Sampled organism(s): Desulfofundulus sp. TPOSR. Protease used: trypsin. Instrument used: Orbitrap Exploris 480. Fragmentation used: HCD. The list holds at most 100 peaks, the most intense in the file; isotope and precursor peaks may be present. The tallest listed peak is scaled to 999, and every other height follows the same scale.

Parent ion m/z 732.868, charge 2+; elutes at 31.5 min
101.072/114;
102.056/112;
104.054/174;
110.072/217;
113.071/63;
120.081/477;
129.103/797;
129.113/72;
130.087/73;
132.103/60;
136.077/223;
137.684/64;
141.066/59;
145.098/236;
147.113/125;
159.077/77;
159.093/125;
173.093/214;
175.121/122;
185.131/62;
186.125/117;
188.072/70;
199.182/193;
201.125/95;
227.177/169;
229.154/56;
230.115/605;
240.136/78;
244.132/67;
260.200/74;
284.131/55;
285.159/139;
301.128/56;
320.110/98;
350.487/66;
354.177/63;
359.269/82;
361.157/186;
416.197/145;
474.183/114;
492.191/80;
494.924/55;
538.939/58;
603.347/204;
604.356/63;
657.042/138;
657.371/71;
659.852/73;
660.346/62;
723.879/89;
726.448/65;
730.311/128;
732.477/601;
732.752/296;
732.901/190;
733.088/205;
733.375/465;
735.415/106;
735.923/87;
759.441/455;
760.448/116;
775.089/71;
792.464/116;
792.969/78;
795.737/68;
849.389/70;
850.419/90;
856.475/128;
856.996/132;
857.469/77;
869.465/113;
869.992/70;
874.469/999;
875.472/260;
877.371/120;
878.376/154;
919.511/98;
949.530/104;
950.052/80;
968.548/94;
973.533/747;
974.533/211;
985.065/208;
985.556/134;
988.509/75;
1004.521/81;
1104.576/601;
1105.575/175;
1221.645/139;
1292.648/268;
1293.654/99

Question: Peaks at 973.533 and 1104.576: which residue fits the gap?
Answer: Observed difference: 131.043. Matching residue: methionine (M). Residue mass: 131.040.

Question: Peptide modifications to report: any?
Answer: Nope.

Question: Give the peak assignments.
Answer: y1 +R at 175.12, y5 at 603.35, y7 +GV at 759.44, y8 +D at 874.47, y9 +V at 973.53, y10 +M at 1104.58, y12 +GM at 1292.65, b2 +TA at 173.09, b3 +G at 230.12, b4 +M at 361.16, b5 +M at 492.19, b5-H2O at 474.18, a2 at 145.10, int GVS at 244.13, int GMM at 320.11, imm(E) at 102.06, imm(M) at 104.05, imm(R) at 129.11, y7 iso1 at 760.45, y8 iso1 at 875.47, y9 iso1 at 974.53, y10 iso1 at 1105.58, y12 iso1 at 1293.65

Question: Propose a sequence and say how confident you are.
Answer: TAGMMVDGVSEVLR
Certainty: firm

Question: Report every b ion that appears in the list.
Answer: b2, b3, b4 and b5.